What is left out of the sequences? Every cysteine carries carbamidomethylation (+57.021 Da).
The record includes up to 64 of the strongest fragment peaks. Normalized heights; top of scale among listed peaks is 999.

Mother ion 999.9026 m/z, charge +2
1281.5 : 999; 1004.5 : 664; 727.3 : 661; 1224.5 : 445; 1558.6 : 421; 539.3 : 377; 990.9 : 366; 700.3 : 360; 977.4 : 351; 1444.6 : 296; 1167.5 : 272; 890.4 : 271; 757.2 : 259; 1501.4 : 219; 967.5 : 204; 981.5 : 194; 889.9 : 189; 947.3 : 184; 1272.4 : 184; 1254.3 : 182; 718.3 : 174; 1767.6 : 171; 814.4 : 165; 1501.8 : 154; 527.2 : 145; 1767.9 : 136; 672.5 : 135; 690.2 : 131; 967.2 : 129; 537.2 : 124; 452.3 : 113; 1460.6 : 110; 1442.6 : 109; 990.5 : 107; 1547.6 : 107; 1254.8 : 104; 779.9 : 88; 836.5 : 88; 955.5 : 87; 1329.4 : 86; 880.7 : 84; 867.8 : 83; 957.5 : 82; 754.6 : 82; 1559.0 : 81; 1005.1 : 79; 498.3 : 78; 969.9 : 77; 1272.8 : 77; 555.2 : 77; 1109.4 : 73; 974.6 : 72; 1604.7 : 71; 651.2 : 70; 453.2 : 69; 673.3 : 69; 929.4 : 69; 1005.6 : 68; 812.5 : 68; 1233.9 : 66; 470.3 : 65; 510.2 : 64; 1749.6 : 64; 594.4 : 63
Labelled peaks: y4+ 452.3 | a5+ 470.3 | b5+ 498.3 | a6+ 527.2 | b6-H2O+ 537.2 | y5+ 539.3 | b6+ 555.2 | a7+ 690.2 | b7-H2O+ 700.3 | b7+ 718.3 | y7+ 727.3 | b8-H2O+ 757.2 | y16++ 779.9 | b9-H2O+ 814.4 | y18++ 889.9 | y8+ 890.4 | y9-H2O+ 929.4 | y9+ 947.3 | b10-H2O+ 977.4 | precursor-H2O++ 990.9 | y10+ 1004.5 | b12+ 1109.4 | y11+ 1167.5 | y12+ 1224.5 | b13+ 1272.4 | y13+ 1281.5 | b14+ 1329.4 | b15-H2O+ 1442.6 | y14+ 1444.6 | b15+ 1460.6 | y15+ 1501.8 | b16+ 1547.6 | y16+ 1558.6 | b17+ 1604.7 | b18-H2O+ 1749.6 | b18+ 1767.6
Interpretation: YGGYGGYGGYGGYGMSGYGR, probability 99%
PTMs: none | Formula: C90H115N23O28S | Calculated monoisotopic mass: 1997.8003 Da | Intensity explained: 75% | Bond coverage: 16 of 19 | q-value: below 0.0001 | Precursor neutral mass: 1997.791 Da

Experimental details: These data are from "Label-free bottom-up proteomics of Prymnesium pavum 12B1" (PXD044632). Species of origin: Prymnesium parvum. Conditions of this sample: strain: 12B1; material: lyophilized cell pellet; extract: tryptic peptides (urea/SDS lysate). Protein cleavage by trypsin. Precursors were fragmented using CID; instrument: Orbitrap Fusion. The fragment scans are low resolution (about ±0.5 m/z).